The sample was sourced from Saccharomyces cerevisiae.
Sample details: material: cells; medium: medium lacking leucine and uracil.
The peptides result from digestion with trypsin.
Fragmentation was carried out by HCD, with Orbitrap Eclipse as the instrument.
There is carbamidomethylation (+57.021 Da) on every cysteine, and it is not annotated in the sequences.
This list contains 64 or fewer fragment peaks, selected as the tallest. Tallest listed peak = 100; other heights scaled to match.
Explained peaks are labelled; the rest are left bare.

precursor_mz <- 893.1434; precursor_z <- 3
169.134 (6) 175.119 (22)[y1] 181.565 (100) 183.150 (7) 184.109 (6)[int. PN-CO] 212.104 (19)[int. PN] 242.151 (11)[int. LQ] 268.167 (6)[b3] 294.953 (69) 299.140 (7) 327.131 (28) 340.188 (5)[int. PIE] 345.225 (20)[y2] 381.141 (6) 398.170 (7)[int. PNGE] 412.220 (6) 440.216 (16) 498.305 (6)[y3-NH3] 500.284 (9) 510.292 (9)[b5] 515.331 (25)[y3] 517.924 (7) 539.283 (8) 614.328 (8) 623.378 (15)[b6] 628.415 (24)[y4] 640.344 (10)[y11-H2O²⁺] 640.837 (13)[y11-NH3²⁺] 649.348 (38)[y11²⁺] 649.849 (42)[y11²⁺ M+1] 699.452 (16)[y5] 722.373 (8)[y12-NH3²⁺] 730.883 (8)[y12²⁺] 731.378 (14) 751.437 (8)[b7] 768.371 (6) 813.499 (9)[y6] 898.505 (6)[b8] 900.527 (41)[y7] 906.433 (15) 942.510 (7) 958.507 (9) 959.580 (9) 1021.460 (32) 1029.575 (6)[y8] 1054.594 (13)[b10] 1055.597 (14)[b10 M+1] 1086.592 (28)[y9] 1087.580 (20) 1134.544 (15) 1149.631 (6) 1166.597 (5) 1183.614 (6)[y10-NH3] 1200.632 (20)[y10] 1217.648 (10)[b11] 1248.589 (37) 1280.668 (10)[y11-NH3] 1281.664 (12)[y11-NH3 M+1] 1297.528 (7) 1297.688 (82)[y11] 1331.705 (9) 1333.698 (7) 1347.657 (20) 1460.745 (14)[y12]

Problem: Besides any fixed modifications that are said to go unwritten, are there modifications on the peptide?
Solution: Yes, record acetylation on K21 and acetylation on K22.

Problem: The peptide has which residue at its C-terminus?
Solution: It is arginine (R).

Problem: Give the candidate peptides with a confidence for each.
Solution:
#1 GPIELLQFGVYYPNGESNALK[Acetyl]K[Acetyl]R (confidence 90%)